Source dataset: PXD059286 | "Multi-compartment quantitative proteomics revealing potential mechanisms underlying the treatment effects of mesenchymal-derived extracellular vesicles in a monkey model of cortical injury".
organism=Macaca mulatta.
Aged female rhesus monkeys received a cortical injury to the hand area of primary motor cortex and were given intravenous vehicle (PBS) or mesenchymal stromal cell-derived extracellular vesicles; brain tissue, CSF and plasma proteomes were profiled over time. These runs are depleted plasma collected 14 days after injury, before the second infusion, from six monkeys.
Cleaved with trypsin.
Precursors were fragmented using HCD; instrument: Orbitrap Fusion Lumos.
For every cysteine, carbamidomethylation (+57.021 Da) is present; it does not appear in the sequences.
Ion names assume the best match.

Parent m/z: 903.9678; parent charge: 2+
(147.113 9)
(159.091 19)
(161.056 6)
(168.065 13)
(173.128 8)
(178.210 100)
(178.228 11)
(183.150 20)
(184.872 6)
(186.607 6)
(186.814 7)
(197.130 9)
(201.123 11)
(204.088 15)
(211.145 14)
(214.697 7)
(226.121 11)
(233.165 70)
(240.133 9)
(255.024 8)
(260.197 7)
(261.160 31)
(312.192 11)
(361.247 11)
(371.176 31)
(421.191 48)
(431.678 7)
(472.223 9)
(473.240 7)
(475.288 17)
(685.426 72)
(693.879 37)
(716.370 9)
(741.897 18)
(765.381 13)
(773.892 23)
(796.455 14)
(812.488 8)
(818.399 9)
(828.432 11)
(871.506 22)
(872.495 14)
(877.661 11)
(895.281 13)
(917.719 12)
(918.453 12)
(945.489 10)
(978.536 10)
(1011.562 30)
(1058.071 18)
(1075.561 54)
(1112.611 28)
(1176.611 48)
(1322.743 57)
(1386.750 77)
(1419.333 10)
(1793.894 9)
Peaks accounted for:
1386.75 → y12
685.43 → y6
233.17 → a2
1322.74 → y12-64
1075.56 → y9
421.19 → b3
1176.61 → y10
693.88 → y12(2+)
261.16 → b2
371.18 → ICP internal
1011.56 → y9-64
1112.61 → y10-64
773.89 → y13(2+)
871.51 → y7
183.15 → PL-28 internal
159.09 → W immonium
741.90 → y13-64(2+)
475.29 → y4
211.15 → PL internal
765.38 → y13-17(2+)
312.19 → PLT internal
361.25 → y3
472.22 → CPLT internal
147.11 → y1
260.20 → y2
Best match: FICPLTGM(+15.99)WPINTLK (99%)
Formula: C84H131N19O21S2
Calculated mass: 1805.9208 Da
Mass error: +0.1 ppm
Bond coverage: 10 of 14
Residues whose order the peaks leave open: F1-I2, P4-L5, G7-M8, P10-I11